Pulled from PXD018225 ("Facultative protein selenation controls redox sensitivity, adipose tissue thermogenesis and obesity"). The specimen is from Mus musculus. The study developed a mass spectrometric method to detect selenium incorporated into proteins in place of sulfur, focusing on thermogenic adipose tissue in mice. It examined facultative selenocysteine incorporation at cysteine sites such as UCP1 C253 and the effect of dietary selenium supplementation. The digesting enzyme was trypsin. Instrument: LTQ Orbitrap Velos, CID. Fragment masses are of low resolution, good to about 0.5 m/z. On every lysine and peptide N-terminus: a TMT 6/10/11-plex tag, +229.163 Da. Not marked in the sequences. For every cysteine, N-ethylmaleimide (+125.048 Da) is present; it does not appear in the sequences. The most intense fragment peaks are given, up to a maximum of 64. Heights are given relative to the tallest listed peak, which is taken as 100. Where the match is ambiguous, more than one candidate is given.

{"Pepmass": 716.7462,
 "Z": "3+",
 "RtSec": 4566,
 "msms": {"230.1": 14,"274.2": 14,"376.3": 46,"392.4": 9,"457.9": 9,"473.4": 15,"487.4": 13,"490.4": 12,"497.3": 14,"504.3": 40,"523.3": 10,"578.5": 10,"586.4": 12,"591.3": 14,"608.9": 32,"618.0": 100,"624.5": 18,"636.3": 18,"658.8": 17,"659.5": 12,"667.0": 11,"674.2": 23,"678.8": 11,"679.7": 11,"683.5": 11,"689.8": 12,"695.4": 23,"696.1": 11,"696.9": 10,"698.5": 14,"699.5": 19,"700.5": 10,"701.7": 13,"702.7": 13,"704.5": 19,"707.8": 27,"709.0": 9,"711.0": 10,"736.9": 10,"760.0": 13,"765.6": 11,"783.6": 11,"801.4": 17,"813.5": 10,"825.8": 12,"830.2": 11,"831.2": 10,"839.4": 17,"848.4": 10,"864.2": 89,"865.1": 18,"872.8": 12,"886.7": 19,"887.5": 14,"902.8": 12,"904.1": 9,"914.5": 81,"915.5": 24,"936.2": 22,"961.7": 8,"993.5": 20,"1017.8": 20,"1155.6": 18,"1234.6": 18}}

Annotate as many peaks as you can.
[(376.3, "y1"), (497.3, "b7-H2O++ or y6++"), (523.3, "y2"), (578.5, "b9++"), (608.9, "y9-H2O++"), (618.0, "y9++"), (636.3, "y3"), (674.2, "y10++ or b11-H2O++"), (683.5, "b11++"), (711.0, "precursor-H2O+++"), (801.4, "b5"), (813.5, "b13++"), (914.5, "b6"), (915.5, "b6 iso1"), (993.5, "y6"), (1155.6, "b9"), (1234.6, "y9")]

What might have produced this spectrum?
  QVQSEIPGSPIFLM(+15.99)K (prob. 99%)

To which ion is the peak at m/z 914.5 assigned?
At m/z 914.5 the ion is b6, which denotes the first 6 residues (QVQSEI), charge 1+.

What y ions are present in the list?
y1, y2, y3, y6 and y9.